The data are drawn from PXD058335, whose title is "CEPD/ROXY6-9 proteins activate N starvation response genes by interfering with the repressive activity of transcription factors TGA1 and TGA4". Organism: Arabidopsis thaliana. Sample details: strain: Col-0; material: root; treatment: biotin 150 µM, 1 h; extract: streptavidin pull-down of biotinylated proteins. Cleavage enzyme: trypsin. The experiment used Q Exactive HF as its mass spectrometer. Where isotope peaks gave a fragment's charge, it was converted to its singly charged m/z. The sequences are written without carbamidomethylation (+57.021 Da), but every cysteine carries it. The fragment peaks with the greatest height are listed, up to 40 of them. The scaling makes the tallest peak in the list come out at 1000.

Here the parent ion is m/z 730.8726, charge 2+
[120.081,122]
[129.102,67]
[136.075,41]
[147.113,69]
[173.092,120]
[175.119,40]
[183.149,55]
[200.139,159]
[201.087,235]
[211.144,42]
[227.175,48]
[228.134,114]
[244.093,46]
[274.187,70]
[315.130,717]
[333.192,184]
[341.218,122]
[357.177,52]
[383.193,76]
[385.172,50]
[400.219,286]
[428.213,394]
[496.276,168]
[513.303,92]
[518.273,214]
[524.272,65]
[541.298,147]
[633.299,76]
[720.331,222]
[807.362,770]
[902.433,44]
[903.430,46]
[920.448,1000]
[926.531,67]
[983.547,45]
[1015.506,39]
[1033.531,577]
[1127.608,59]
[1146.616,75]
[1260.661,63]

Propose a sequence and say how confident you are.
1. AENLLLSSDGQWK [confident, 99%]

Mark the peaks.
147.11: y_1
333.19: y_2
518.27: y_4
633.30: y_5
720.33: y_6
807.36: y_7
920.45: y_8
1033.53: y_9
1146.62: y_10
1260.66: y_11
201.09: b_2
315.13: b_3
428.21: b_4
541.30: b_5
129.10: y_1-H2O
902.43: y_8-H2O
524.27: b_5-NH3
173.09: a_2
400.22: a_4
513.30: a_5
200.14: int(NL-CO)
227.18: int(LL)
228.13: int(NL)
244.09: int(EN)
341.22: int(NLL)
357.18: int(ENL)
903.43: y_8-H2O+i

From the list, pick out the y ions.
y1, y2, y4, y5, y6, y7, y8, y9, y10 and y11.

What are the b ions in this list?
b2, b3, b4 and b5.